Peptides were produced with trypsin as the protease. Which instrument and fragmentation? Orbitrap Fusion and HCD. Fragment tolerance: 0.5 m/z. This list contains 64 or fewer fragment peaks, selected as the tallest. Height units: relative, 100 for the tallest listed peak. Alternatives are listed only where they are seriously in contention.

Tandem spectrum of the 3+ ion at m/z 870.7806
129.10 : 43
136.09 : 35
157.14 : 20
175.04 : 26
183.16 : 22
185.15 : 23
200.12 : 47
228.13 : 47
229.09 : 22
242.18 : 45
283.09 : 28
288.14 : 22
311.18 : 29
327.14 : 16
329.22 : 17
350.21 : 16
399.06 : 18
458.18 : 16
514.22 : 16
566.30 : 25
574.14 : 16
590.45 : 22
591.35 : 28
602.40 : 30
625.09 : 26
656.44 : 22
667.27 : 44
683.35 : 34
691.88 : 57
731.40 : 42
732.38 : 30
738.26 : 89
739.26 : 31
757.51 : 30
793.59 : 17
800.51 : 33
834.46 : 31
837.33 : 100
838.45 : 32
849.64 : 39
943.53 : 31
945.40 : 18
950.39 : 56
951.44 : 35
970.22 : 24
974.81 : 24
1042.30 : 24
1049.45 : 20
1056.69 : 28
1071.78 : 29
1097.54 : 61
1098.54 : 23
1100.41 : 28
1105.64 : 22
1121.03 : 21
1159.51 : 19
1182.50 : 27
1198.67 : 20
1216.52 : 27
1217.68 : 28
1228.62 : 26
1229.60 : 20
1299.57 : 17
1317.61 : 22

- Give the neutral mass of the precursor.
  Evaluating 3 × (m/z − 1.00728) gives 2609.320 Da.

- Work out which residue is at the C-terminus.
  R = arginine.

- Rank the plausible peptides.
  NLTFNGKPIDPNAMFLVATNNYR
ID confidence: good, 90%

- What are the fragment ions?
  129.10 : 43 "?"
136.09 : 35 "Y immonium"
157.14 : 20 "y(1)-H2O"
175.04 : 26 "y(1)"
183.16 : 22 "?"
185.15 : 23 "?"
200.12 : 47 "a(2)"
228.13 : 47 "b(2)"
229.09 : 22 "?"
242.18 : 45 "?"
283.09 : 28 "?"
288.14 : 22 "?"
311.18 : 29 "b(3)-H2O"
327.14 : 16 "?"
329.22 : 17 "b(3)"
350.21 : 16 "?"
399.06 : 18 "?"
458.18 : 16 "b(4)-H2O"
514.22 : 16 "?"
566.30 : 25 "y(4)"
574.14 : 16 "?"
590.45 : 22 "b(11)-H2O++"
591.35 : 28 "?"
602.40 : 30 "?"
625.09 : 26 "?"
656.44 : 22 "b(12)++"
667.27 : 44 "y(5)"
683.35 : 34 "?"
691.88 : 57 "b(13)++"
731.40 : 42 "?"
732.38 : 30 "?"
738.26 : 89 "y(6)"
739.26 : 31 "y(6) isotope"
757.51 : 30 "b(14)++"
793.59 : 17 "?"
800.51 : 33 "?"
834.46 : 31 "?"
837.33 : 100 "y(7)"
838.45 : 32 "y(7) isotope"
849.64 : 39 "?"
943.53 : 31 "?"
945.40 : 18 "?"
950.39 : 56 "y(8)"
951.44 : 35 "y(8) isotope"
970.22 : 24 "?"
974.81 : 24 "?"
1042.30 : 24 "?"
1049.45 : 20 "?"
1056.69 : 28 "?"
1071.78 : 29 "?"
1097.54 : 61 "y(9)"
1098.54 : 23 "y(9) isotope"
1100.41 : 28 "b(10)"
1105.64 : 22 "?"
1121.03 : 21 "?"
1159.51 : 19 "?"
1182.50 : 27 "?"
1198.67 : 20 "?"
1216.52 : 27 "?"
1217.68 : 28 "?"
1228.62 : 26 "y(10)"
1229.60 : 20 "y(10) isotope"
1299.57 : 17 "y(11)"
1317.61 : 22 "?"

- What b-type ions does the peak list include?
  b2, b3, b10, b12, b13 and b14.